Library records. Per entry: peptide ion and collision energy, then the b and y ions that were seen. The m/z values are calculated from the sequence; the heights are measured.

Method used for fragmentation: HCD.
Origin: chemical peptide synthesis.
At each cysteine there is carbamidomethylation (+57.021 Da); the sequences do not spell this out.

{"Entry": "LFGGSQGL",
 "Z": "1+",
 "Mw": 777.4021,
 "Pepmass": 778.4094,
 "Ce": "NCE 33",
 "mz": [132.102,189.123,261.160,317.182,318.181,375.203,404.214,462.235,518.257,590.293,647.315,665.325],
 "intensity": [77,23,93,100,50,45,38,28,32,27,38,38],
 "assignment": ["y1","y2","b2","y3","b3","b4","y4","b5","y6","b6","b7","y7"]}

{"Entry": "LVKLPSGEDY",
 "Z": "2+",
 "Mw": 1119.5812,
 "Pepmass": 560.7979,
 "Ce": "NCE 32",
 "mz": [182.081,213.160,297.108,341.255,412.747,454.339,470.261,483.172,551.392,570.204,638.424,667.257,695.445,780.341,824.488,908.436,939.515,1007.504],
 "intensity": [73,27,54,14,1,52,1,2,3,5,3,100,3,24,10,80,16,16],
 "assignment": ["y1","b2","y2","b3","b8 2+","b4","b9 2+","y4","b5","y5","b6","y6","b7","y7","b8","y8","b9","y9"]}

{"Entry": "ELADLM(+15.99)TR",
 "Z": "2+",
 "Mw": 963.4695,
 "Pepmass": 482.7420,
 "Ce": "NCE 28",
 "mz": [175.119,243.134,268.647,276.167,314.171,326.160,361.679,418.221,423.202,536.286,651.313,722.350,835.434],
 "intensity": [9,25,12,33,2,6,19,3,56,69,84,100,2],
 "assignment": ["y1","b2","y4 2+","y2","b3","y5 2+","y6 2+","y7 2+","y3","y4","y5","y6","y7"]}

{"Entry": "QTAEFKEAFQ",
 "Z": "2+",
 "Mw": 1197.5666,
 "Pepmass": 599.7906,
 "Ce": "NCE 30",
 "mz": [147.076,230.114,294.145,301.151,365.182,430.193,494.225,622.320,769.388,898.430,905.436,969.468,1052.505,1070.515],
 "intensity": [100,17,30,3,2,4,4,19,31,12,3,23,7,4],
 "assignment": ["y1","b2","y2","b3","y3","b4","y4","y5","y6","y7","b8","y8","b9","y9"]}

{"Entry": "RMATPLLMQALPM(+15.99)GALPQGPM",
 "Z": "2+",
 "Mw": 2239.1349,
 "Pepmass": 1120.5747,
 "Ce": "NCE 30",
 "mz": [247.111,288.149,304.133,359.186,432.191,460.234,529.244,557.299,642.328,670.370,764.396,783.455,799.914,914.495,1014.475,1042.554,1113.591,1127.559,1226.675,1470.763,1598.822,1711.906],
 "intensity": [17,1,15,1,4,5,100,3,10,4,1,7,3,7,19,5,9,2,50,2,6,22],
 "assignment": ["y2","b2","y3","b3","y4","b4","y5","b10 2+","y6","b6","b14 2+","b7","b15 2+","b8","y10","b9","b10","y11","b11","b13","b15","b16"]}